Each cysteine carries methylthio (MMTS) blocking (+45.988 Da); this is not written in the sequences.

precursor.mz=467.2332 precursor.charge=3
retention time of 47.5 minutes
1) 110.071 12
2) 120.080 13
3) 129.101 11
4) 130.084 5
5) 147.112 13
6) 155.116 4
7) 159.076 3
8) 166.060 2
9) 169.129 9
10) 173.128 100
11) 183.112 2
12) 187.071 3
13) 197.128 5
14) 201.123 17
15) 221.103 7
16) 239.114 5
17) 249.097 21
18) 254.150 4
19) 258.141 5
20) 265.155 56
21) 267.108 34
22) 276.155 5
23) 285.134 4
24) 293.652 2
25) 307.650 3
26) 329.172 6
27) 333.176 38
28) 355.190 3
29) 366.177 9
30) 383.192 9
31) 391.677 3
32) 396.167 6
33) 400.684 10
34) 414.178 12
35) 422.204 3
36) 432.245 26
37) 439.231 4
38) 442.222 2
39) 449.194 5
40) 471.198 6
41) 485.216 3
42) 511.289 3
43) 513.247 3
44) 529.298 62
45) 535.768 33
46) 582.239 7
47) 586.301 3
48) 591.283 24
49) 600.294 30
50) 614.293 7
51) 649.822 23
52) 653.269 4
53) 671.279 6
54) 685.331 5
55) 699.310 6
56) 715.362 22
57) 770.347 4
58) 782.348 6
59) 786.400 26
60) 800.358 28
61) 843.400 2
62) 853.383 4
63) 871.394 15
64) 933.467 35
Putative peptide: TVEHFADAPVGEK, probability 99%
PTMs: none; Error: -0.1 ppm; Bonds covered: 12 of 12; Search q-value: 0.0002; Observed mass: 1398.678 Da; Order not fixed by the main ion series: none
Assignments: 147.112 y1, 276.155 y2, 333.176 y3, 432.245 y4, 529.298 y5, 265.155 y5++, 715.362 y7, 786.400 y8, 933.467 y9, 535.768 y10++, 600.294 y11++, 649.822 y12++, 201.123 b2, 614.293 b5, 307.650 b5++, 685.331 b6, 800.358 b7, 400.684 b7++, 871.394 b8, 129.101 y1-H2O, 130.084 y1-NH3, 511.289 y5-H2O, 591.283 y11-H2O++, 183.112 b2-H2O, 782.348 b7-H2O, 391.677 b7-H2O++, 853.383 b8-H2O, 173.128 a2, 586.301 a5, 843.400 a8, 159.076 internal AD-CO, 187.071 internal AD, 197.128 internal PV, 239.114 internal EH-CO, 249.097 internal EH-H2O, 254.150 internal PVG, 267.108 internal EH, 285.134 internal HF, 366.177 internal VEH, 383.192 internal DAPV, 396.167 internal EHF-H2O, 414.178 internal EHF, 471.198 internal HFAD, 485.216 internal EHFA, 513.247 internal VEHF, 110.071 Imm-H, 120.080 Imm-F

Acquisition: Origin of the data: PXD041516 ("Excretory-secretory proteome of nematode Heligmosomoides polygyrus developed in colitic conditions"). Origin (species): Heligmosomoides polygyrus bakeri. Conditions of this sample: material: excretory-secretory products; time: L4 stage (6 days post infection). The proteins had been digested by trypsin. The instrument used was LTQ Orbitrap Elite.